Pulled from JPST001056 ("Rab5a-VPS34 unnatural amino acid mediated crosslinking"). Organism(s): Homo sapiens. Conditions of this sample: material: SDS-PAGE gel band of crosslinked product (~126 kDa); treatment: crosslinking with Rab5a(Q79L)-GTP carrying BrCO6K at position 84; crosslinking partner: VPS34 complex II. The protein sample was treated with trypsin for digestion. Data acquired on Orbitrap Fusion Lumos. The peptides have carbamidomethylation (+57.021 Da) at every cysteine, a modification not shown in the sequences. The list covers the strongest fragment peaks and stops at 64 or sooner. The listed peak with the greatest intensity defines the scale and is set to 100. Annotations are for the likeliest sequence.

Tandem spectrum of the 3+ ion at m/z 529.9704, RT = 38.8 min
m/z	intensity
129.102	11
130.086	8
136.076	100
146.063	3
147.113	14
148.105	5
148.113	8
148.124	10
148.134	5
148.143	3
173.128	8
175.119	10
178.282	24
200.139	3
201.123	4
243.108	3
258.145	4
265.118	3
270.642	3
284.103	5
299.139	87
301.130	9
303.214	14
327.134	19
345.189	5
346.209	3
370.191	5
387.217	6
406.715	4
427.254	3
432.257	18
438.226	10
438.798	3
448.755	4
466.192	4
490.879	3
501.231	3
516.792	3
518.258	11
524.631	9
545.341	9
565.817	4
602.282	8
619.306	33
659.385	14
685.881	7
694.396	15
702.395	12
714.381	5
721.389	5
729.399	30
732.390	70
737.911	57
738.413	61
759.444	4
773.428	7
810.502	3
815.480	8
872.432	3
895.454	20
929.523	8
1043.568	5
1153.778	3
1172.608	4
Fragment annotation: y12(2+) M+1 = 738.41 | y12(2+) = 737.91 | y12-NH3(2+) = 729.40 | y3 = 432.26 | y11(2+) = 694.40 | y2 = 303.21 | y5 = 659.39 | b6 = 702.40 | y1 = 175.12 | y4 = 545.34 | b8 = 929.52 | a2 = 173.13 | b7 = 815.48 | y6 = 773.43 | y11-NH3(2+) = 685.88 | y6(2+) = 387.22 | int. STR = 345.19 | b9 = 1043.57 | y9(2+) = 565.82 | b2 = 201.12
Candidate: ISTRPFLNNIEKR
Probability: 99%
Modified residues: none
Mass error: +0.1 ppm
Explained intensity: 35%
Bonds covered: 10 of 12
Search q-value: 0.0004
Precursor neutral mass: 1586.889 Da